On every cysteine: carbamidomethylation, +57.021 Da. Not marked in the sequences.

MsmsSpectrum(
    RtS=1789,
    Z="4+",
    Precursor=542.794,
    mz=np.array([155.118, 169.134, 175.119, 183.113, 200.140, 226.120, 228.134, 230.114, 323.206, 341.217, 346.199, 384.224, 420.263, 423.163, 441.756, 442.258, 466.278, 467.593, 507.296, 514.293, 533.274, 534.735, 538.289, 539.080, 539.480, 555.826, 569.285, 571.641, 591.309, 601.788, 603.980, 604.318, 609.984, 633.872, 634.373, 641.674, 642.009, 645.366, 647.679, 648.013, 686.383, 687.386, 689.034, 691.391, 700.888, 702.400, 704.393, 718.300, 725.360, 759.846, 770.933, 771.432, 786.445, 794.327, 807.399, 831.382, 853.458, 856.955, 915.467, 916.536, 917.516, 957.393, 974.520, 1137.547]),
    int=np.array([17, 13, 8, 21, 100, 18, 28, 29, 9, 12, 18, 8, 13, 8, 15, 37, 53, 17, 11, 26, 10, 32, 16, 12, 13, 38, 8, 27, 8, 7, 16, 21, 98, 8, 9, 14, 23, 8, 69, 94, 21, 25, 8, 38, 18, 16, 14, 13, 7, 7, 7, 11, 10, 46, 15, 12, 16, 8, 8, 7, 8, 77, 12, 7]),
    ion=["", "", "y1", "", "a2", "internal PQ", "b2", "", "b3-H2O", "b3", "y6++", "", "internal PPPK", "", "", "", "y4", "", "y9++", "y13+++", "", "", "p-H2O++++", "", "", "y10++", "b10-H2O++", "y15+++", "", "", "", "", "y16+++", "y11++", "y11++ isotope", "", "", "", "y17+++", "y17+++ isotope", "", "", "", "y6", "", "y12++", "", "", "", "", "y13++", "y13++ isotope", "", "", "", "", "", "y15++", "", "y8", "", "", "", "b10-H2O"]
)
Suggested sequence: NLLN[+0.9840]GDHHRPPPKPQPPPR 98%
Modifications: deamidation on N4
Bonds covered: 12 of 18
Protein match: Homeobox protein HMX3 (HMX3, A6NHT5)
Organism: Homo sapiens
Measured neutral mass: 2167.147 Da
Order not fixed by the main ion series: N1-L2, G5-D6, P12-K13, P14-Q15

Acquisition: Sample organism: Homo sapiens. The protease here was trypsin. Ions fragmented via HCD.